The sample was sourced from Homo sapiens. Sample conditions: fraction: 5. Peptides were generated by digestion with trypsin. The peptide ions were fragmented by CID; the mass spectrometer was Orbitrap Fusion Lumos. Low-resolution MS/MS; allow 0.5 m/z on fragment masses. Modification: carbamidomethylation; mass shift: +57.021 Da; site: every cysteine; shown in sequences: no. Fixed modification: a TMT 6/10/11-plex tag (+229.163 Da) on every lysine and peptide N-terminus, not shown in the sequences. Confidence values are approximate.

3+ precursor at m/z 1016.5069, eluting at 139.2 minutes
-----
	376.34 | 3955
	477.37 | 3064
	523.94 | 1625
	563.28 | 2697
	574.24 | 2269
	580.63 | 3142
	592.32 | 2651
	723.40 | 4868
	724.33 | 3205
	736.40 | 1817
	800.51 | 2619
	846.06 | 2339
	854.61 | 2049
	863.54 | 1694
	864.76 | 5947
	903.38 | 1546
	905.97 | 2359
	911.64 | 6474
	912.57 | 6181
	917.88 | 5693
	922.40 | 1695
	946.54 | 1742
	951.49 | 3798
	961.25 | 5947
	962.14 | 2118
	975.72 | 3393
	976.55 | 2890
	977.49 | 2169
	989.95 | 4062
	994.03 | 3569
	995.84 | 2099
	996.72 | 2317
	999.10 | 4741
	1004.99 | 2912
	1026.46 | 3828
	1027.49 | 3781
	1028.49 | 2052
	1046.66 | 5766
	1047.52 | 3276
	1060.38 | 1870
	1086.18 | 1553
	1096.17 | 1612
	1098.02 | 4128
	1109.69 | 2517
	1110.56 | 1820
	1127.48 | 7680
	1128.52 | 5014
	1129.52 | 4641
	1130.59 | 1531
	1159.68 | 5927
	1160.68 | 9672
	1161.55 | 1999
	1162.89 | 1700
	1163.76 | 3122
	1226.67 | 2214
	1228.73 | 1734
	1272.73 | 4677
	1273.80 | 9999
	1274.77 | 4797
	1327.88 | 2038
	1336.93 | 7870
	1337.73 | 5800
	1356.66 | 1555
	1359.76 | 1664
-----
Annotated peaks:
  376.34 y1
  477.37 y2
  523.94 b8^2
  563.28 b3
  592.32 y3
  723.40 y4
  911.64 b15^2
  961.25 b16^2
  1026.46 y7
  1046.66 b8
  1047.52 b8+i
  1098.02 b19^2
  1127.48 y8
  1128.52 y8+i
  1159.68 b9
  1226.67 y9
  1228.73 b21^2
  1272.73 b10
  1336.93 b23^2
  1359.76 b11
Top hit: YGLPDSLAILSEM[+15.9949]GEVTDGMMDTK
Match confidence: near certain, 99%
Lower-ranked matches: none
Modified residues: oxidation on M13; Precursor error: +1.1 ppm; Explained intensity: 38%; Cleavages seen: 13 of 23; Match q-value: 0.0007; Protein match: PAT complex subunit CCDC47 (CCDC47, Q96A33); Location: 293-316; Taxon: Homo sapiens